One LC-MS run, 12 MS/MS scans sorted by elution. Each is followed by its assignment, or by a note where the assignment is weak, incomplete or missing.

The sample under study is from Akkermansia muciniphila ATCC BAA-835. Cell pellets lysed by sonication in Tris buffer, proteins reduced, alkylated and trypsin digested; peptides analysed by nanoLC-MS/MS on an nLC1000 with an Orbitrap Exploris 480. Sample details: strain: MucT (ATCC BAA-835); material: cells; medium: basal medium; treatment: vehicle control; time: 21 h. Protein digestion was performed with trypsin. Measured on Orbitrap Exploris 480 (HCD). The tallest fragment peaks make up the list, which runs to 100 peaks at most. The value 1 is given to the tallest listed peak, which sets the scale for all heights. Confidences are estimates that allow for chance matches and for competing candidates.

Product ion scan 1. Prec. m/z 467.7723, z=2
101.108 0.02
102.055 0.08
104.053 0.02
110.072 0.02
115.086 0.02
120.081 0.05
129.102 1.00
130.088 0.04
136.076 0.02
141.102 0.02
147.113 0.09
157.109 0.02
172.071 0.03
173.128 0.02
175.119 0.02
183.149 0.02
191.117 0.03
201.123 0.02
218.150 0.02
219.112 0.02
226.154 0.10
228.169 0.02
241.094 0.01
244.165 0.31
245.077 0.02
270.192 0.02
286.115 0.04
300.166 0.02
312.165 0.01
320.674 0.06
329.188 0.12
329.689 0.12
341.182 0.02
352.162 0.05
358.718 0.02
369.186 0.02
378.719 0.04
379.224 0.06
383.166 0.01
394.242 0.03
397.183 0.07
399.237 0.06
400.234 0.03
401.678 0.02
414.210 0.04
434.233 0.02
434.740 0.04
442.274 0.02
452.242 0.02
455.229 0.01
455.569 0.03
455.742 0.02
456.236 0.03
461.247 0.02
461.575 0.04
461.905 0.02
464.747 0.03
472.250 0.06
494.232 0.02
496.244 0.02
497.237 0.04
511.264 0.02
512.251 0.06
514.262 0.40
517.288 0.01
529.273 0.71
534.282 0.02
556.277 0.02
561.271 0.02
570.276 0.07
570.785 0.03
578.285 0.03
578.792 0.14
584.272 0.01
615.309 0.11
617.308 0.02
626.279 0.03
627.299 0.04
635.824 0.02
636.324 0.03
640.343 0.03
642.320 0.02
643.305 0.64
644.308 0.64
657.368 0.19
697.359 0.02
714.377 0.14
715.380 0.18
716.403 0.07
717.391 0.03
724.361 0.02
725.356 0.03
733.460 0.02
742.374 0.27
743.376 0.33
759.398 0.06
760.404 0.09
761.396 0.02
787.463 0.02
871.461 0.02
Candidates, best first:
1. FAAKEAVAK	uncertain, 40%
Labelled peaks: 101.108 immonium K, 102.055 immonium E, 120.081 immonium F, 129.102 y1-H2O, 130.088 y1-NH3, 147.113 y1, 191.117 a2, 201.123 y2-NH3, 218.150 y2, 219.112 b2, 358.718 y7^2, 394.242 y8^2, 400.234 b4-H2O, 529.273 b5-H2O, 717.391 b7, 787.463 y8
Apparently also in the isolation window: RLEDEVKGGGNPK (3+, m/z 466.92): 244.165 y2, 270.192 b2, 399.237 b3, 472.250 y5, 514.262 b4, 643.305 b5, 657.368 y7, 742.374 b6

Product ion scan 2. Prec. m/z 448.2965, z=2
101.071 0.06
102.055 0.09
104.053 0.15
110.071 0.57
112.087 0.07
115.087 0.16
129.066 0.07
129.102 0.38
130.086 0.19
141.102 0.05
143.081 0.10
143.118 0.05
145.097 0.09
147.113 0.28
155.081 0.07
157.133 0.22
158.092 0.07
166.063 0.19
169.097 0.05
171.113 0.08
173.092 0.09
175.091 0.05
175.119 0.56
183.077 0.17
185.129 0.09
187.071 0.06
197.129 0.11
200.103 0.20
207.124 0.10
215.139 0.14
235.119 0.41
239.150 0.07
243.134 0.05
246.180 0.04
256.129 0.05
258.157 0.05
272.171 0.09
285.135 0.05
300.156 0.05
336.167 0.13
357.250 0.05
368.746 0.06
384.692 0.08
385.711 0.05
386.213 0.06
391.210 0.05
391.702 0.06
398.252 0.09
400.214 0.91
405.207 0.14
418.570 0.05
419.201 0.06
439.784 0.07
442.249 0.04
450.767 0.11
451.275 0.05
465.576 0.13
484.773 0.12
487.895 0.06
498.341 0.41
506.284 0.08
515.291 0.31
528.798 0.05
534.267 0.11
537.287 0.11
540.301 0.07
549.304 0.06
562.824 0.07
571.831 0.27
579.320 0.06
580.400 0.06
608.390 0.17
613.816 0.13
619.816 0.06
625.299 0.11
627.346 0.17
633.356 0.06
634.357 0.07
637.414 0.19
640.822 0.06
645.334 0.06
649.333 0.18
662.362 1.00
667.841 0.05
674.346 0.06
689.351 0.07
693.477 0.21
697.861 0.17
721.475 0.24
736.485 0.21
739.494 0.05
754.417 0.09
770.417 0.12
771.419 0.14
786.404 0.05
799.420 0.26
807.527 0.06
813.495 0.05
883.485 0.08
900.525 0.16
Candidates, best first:
1. AAVRPIIR	outside chance, 25%
Labelled peaks: 112.087 immonium R-NH3, 115.087 a2, 143.081 b2, 158.092 y1-NH3, 175.119 y1, 239.150 b5-H2O^2, 368.746 y6-NH3^2, 398.252 b4, 439.784 prec-NH3^2, 498.341 y4, 608.390 b6, 637.414 y5-NH3, 693.477 a7, 721.475 b7, 736.485 y6-NH3, 807.527 y7-NH3

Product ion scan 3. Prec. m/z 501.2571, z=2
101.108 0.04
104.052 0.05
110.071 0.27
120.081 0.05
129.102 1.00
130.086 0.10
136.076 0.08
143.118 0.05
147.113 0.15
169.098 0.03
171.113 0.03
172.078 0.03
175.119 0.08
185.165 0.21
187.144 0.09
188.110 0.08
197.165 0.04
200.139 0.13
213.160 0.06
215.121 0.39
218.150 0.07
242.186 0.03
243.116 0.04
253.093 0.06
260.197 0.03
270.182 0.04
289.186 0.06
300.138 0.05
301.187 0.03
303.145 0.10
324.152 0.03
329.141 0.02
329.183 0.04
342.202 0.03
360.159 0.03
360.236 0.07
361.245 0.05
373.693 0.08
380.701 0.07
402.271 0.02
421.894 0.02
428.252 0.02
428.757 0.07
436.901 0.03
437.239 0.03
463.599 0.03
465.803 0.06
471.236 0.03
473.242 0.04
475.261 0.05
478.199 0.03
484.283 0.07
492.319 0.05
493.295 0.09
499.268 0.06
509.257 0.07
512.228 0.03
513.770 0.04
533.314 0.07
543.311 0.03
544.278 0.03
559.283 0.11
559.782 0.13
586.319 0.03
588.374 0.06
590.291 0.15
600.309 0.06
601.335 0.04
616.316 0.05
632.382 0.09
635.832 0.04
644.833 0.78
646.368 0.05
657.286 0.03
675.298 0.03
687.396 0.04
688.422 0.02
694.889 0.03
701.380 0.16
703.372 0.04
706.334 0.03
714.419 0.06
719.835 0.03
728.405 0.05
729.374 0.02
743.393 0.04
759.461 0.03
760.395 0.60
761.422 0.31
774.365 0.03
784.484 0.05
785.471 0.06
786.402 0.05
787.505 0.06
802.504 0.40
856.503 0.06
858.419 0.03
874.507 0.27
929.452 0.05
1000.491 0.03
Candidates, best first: not identified
Part of the spectrum fits: KLEVMIAAK (2+, m/z 501.81): 147.113 y1, 218.150 y2, 242.186 b2, 289.186 y3, 402.271 y4, 533.314 y5, 601.335 b5, 632.382 y6, 714.419 b6, 761.422 y7, 874.507 y8

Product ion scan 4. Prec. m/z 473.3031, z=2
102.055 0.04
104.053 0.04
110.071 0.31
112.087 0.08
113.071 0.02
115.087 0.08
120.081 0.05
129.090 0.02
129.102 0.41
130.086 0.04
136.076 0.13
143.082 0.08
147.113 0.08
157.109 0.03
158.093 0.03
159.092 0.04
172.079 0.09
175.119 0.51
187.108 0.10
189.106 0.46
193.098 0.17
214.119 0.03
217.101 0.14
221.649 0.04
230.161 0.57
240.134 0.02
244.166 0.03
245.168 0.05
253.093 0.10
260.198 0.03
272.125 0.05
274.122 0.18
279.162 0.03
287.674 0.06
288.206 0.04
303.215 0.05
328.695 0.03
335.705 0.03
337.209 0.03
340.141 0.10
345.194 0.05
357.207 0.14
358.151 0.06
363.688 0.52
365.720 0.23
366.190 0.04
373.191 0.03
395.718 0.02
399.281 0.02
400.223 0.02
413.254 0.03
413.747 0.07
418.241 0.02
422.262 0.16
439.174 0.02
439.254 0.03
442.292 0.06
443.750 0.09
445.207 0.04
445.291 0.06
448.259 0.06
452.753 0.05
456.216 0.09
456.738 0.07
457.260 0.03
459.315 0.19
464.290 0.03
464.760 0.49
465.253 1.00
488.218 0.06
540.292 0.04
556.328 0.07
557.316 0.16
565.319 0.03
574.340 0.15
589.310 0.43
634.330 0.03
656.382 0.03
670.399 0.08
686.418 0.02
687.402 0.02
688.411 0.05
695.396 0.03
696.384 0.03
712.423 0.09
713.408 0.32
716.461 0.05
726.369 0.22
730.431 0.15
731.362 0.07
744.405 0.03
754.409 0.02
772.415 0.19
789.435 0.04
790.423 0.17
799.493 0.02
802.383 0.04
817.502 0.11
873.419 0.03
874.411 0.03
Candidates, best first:
1. KTTLELLK	probable, 90%
Calculated monoisotopic mass: 944.5906 Da
Source protein: Secreted protein (Amuc_1767, B2UMM9)
Location: 281-288
Residues whose order the peaks leave open: T3-L6
Labelled peaks: 102.055 immonium E, 129.102 y1-H2O, 130.086 y1-NH3, 147.113 y1, 260.198 y2, 464.290 prec-H2O^2, 686.418 b6, 716.461 y6, 799.493 b7, 817.502 y7

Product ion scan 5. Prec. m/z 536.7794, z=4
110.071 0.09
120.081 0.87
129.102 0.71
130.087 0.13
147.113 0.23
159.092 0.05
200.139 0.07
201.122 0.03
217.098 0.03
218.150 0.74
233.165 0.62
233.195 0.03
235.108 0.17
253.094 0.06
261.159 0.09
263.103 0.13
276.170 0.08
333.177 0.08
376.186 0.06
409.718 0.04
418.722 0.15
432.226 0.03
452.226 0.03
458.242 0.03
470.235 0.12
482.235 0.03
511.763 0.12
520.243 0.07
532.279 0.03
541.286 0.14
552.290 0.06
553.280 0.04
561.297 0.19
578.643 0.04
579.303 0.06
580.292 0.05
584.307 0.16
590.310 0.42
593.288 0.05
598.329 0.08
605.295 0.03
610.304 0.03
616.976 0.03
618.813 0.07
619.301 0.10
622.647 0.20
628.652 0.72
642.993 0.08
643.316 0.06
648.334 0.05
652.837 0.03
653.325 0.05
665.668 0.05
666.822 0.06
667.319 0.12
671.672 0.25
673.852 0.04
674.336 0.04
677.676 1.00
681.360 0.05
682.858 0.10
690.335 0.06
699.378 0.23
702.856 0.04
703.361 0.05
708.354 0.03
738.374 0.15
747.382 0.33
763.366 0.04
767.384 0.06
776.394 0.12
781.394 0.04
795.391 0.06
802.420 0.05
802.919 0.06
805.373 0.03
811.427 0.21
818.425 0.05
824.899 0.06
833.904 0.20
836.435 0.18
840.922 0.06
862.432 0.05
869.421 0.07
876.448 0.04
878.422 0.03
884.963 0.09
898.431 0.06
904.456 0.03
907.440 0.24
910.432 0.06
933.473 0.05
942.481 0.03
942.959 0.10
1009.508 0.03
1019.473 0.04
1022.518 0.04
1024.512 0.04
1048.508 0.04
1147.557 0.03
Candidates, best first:
1. LFDFKEKDVWHTKHDAK	secure, 99%
Calculated monoisotopic mass: 2143.0851 Da
Source protein: Glycoside hydrolase family 31 (Amuc_1008, B2UQU9)
Location: 969-985
Residues whose order the peaks leave open: none
Labelled peaks: 110.071 immonium H, 120.081 immonium F, 129.102 y1-H2O, 130.087 y1-NH3, 147.113 y1, 159.092 immonium W, 200.139 y2-H2O, 201.122 y2-NH3, 218.150 y2, 233.165 a2, 235.108 internal-FD-CO, 253.094 internal-HD, 261.159 b2, 263.103 internal-FD, 276.170 internal-FK, 333.177 y3, 376.186 b3, 409.718 y7-H2O^2, 418.722 y7^2, 452.226 y4-H2O, 470.235 y4, 482.235 internal-TKHD, 511.763 y8^2, 520.243 internal-DFKE, 532.279 prec-H2O^4, 541.286 y13^3, 552.290 y9-H2O^2, 553.280 b9-NH3^2, 561.297 y9^2, 590.310 y14^3, 598.329 y5, 610.304 y10-NH3^2, 618.813 y10^2, 628.652 y15^3, 642.993 b15^3, 673.852 y11-H2O^2, 674.336 y11-NH3^2, 677.676 y16^3, 682.858 y11^2, 699.378 y6, 738.374 y12-H2O^2, 747.382 y12^2, 763.366 b6-NH3, 802.420 y13-H2O^2, 802.919 y13-NH3^2, 811.427 y13^2, 818.425 y7-H2O, 836.435 y7, 876.448 y14-NH3^2, 884.963 y14^2, 933.473 y15-H2O^2, 942.481 y15^2, 1022.518 y8

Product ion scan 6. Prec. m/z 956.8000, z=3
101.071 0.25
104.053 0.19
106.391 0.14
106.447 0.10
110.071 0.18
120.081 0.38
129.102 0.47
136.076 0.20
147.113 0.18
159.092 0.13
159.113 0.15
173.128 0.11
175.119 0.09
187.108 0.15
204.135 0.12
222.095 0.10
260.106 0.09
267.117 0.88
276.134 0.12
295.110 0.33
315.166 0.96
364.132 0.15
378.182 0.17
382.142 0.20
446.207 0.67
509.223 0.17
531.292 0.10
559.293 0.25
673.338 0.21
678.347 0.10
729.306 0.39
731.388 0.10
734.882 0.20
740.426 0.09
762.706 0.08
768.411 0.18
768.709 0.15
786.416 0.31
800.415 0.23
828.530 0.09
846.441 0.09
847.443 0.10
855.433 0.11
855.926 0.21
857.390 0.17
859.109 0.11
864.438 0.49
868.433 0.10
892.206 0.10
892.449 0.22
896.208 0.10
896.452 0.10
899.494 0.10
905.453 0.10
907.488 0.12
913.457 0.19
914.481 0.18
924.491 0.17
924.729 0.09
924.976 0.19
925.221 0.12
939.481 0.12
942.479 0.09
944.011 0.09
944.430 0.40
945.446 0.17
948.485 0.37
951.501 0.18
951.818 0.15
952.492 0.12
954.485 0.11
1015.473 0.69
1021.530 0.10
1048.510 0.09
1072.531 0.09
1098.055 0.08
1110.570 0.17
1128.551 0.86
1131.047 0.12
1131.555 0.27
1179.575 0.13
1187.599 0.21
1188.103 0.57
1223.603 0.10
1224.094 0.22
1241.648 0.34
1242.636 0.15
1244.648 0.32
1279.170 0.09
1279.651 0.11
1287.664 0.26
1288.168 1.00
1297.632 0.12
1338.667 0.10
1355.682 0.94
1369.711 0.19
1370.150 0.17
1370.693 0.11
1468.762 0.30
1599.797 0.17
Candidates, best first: no confident match

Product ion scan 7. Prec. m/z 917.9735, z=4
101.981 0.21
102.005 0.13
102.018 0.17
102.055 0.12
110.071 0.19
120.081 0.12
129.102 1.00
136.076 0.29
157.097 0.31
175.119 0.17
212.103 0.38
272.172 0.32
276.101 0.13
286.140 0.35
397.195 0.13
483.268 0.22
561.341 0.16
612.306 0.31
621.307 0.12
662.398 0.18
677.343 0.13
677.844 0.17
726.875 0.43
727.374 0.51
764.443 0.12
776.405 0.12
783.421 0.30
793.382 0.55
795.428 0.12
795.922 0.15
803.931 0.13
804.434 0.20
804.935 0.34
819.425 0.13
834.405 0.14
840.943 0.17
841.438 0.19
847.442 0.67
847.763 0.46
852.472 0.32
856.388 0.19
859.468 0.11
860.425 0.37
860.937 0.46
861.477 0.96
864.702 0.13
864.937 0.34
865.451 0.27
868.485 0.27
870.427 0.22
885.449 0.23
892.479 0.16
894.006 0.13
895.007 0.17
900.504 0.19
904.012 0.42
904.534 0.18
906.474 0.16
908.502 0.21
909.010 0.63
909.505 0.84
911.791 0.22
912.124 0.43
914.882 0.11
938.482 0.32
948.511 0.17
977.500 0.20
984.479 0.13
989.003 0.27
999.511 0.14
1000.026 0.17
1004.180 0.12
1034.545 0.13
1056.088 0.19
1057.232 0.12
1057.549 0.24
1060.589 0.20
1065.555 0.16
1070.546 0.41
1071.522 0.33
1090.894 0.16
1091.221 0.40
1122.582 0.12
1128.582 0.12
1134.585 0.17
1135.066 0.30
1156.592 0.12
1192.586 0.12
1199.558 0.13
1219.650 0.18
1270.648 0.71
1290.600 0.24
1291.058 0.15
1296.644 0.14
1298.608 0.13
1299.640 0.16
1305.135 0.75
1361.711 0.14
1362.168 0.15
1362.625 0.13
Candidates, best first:
1. GVELTGYVKIPEDGAYTFYLTTDENKGSKAFVR	probable, 90%
Calculated monoisotopic mass: 3667.8410 Da
Source protein: Sulfatase (Amuc_0451, B2UNH7)
Location: 608-640
Residues whose order the peaks leave open: G1-V2, T5-V8, K9-I10, P11-D13, G14-A15, T21-K26, G27-V32
Labelled peaks: 102.055 immonium E, 120.081 immonium F, 129.102 a2, 136.076 immonium Y, 157.097 b2, 175.119 y1, 286.140 b3, 726.875 y13^2, 727.374 y13^2 iso1, 764.443 y7, 783.421 y14^2, 819.425 b8, 864.937 y15^2, 870.427 y23^3, 938.482 y16^2, 989.003 y17^2, 1060.589 b10, 1070.546 y18^2, 1090.894 y29^3, 1091.221 y29^3 iso1, 1128.582 y30^3, 1134.585 y20^2, 1305.135 y23^2

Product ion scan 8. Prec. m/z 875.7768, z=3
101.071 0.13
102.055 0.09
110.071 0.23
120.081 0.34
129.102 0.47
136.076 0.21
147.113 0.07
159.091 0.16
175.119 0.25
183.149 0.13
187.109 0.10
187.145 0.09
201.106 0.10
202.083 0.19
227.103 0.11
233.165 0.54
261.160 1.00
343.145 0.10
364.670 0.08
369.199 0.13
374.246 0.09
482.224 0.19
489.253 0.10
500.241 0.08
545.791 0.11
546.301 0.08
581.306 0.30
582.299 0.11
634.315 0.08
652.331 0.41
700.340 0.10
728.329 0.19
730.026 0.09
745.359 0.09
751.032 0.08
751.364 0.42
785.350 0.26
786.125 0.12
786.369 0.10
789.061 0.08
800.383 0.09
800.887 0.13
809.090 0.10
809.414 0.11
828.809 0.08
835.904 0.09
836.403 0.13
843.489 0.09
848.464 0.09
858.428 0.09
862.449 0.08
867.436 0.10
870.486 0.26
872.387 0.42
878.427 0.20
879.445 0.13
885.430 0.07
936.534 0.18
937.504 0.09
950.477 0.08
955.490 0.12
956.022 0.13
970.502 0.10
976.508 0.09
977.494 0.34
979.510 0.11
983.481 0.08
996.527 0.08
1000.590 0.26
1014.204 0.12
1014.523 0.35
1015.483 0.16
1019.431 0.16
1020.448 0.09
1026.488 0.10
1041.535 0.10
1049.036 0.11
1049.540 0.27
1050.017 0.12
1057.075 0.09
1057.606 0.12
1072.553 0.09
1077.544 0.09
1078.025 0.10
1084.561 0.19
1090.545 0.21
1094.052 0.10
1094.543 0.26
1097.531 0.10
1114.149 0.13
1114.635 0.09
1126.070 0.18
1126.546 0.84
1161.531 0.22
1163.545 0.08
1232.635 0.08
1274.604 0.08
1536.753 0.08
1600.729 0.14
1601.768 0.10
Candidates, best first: unknown

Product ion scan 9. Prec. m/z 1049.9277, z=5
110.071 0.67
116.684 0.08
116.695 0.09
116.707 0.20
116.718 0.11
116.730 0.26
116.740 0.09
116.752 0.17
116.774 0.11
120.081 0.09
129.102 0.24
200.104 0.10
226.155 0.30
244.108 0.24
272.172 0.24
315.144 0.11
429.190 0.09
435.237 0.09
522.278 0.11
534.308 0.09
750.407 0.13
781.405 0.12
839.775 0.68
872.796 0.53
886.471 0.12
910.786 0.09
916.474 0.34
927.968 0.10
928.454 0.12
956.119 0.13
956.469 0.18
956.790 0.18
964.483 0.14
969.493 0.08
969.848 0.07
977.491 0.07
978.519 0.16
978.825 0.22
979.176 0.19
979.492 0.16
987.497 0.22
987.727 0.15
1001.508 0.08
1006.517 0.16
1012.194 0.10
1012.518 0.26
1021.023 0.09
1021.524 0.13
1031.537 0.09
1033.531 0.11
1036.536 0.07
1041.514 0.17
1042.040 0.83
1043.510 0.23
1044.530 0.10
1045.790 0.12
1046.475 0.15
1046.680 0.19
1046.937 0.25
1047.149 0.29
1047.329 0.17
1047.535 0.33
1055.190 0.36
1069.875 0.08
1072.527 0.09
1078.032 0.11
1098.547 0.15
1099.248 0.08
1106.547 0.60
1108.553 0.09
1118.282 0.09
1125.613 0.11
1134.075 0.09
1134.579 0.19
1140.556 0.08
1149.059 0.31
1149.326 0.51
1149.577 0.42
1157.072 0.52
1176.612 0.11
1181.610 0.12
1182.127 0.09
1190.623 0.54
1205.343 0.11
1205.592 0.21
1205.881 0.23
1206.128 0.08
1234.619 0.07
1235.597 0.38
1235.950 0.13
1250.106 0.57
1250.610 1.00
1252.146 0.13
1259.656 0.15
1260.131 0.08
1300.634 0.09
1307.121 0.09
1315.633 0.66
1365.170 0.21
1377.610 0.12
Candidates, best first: unidentified

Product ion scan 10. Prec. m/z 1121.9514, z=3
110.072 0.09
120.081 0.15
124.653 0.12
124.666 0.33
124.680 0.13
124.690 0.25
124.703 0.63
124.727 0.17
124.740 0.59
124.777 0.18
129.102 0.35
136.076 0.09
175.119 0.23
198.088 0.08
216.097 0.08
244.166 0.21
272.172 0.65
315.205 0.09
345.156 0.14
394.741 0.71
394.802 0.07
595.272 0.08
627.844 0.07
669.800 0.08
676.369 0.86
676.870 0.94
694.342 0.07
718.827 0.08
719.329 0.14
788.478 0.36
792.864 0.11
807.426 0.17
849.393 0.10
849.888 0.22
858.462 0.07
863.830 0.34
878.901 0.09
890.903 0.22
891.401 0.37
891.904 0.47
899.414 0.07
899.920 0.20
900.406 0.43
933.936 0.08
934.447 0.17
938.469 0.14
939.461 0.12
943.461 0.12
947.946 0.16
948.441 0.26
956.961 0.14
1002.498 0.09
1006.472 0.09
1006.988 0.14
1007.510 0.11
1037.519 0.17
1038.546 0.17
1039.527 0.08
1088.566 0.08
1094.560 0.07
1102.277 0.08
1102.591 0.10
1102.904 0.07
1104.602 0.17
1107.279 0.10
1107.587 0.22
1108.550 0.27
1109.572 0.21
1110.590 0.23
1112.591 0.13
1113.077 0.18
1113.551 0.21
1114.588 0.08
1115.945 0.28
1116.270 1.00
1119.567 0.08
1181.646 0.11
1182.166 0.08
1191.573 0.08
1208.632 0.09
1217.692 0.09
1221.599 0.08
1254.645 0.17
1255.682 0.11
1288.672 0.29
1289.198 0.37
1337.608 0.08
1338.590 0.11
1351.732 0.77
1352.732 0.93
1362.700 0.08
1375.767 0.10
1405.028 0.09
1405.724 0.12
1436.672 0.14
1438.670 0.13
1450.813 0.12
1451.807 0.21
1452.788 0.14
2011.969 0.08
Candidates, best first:
1. MLVNTTDRAPALGYAILKNLAYADGLRVSTR	uncertain, 60%
Labelled peaks: 136.076 immonium Y, 175.119 y1, 394.741 y7^2, 788.478 y7, 1002.498 b9, 1115.945 prec-H2O^3, 1116.270 prec-NH3^3, 1181.646 y22^2, 1208.632 y11, 1288.672 b24^2, 1352.732 y25^2, 1451.807 b27^2

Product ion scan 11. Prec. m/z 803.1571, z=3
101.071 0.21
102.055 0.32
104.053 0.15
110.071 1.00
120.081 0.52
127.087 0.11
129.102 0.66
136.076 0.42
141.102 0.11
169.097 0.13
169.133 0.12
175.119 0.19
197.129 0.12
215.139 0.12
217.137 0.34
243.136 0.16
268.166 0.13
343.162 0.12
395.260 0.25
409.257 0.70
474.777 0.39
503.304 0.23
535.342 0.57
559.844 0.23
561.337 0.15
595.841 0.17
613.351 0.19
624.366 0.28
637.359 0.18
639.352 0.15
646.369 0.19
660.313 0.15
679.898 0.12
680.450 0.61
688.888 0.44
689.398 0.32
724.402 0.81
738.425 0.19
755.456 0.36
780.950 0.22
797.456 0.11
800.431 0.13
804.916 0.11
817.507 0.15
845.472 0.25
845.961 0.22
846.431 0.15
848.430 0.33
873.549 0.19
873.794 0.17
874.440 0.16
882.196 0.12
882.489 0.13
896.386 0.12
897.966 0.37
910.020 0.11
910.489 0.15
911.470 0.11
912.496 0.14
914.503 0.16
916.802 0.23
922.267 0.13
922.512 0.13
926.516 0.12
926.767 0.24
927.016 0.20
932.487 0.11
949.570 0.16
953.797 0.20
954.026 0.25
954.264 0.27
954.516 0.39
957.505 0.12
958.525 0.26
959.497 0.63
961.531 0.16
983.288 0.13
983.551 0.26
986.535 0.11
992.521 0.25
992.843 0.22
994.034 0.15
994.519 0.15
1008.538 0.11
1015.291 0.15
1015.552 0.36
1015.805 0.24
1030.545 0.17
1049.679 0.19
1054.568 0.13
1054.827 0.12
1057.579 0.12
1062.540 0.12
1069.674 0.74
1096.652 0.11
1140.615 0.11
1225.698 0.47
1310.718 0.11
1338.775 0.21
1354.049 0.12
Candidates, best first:
1. LEIIRVPGAFEIPVAIKSVLSR	probable, 90%
Calculated monoisotopic mass: 2406.4363 Da
Source protein: 6,7-dimethyl-8-ribityllumazine synthase (ribH, B2UNE9)
Location: 50-71
Residues whose order the peaks leave open: L1-E2, I3-F10, P13-V14, A15-K17, S18-S21
Labelled peaks: 102.055 immonium E, 120.081 immonium F, 175.119 y1, 215.139 a2, 243.136 b2, 535.342 y10^2, 561.337 y5, 613.351 b11^2, 873.549 y8, 1069.674 y10, 1096.652 b10, 1225.698 b11, 1338.775 b12

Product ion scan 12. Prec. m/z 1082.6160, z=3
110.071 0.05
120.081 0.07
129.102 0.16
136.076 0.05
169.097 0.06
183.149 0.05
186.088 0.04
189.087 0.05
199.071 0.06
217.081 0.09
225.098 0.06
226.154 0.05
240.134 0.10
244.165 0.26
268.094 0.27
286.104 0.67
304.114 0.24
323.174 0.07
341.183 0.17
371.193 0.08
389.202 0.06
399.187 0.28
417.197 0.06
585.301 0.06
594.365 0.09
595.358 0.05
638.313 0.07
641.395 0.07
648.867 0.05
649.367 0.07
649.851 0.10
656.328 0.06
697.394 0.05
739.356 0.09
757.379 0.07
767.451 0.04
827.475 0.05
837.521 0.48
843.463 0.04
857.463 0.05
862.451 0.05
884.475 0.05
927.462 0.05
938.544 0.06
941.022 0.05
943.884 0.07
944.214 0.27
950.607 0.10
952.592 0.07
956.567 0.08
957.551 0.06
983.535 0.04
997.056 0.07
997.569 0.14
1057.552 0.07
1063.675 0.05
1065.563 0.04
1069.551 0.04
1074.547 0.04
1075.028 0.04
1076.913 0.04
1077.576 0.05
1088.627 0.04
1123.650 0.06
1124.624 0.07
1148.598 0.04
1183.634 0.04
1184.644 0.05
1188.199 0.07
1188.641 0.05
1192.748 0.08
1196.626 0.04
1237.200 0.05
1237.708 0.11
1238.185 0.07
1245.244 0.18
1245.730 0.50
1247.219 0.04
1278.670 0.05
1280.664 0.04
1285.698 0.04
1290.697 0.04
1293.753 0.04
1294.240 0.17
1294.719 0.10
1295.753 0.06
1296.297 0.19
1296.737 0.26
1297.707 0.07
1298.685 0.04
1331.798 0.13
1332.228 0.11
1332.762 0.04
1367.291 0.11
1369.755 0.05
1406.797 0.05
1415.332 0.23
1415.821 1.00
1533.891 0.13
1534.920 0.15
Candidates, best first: no peptide assigned